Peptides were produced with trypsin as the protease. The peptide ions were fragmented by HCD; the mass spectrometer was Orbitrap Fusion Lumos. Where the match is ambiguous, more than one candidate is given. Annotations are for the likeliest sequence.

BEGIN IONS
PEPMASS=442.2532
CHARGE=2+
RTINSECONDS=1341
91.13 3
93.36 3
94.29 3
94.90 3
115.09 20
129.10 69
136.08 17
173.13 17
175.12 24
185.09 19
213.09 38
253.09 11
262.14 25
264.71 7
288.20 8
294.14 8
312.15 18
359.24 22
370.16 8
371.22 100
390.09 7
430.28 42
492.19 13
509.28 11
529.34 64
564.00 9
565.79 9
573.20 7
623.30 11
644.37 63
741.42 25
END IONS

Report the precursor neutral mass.
Neutral mass: 882.492 Da; formula: (m/z − 1.00728) × 2.

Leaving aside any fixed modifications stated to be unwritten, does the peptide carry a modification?
No, none to report.

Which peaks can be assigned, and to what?
175.12 y1 | 288.20 y2 | 359.24 y3 | 430.28 y4 | 529.34 y5 | 644.37 y6 | 741.42 y7 | 371.22 y7²⁺ | 115.09 a2 | 185.09 PD-CO internal | 213.09 PD internal | 312.15 PDV internal

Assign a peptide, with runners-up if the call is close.
AAPDVAAIR (near certain)

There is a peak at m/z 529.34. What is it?
Peak m/z 529.34 -> y5: the last 5 residues (VAAIR), charge 1+.

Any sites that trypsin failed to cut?
No.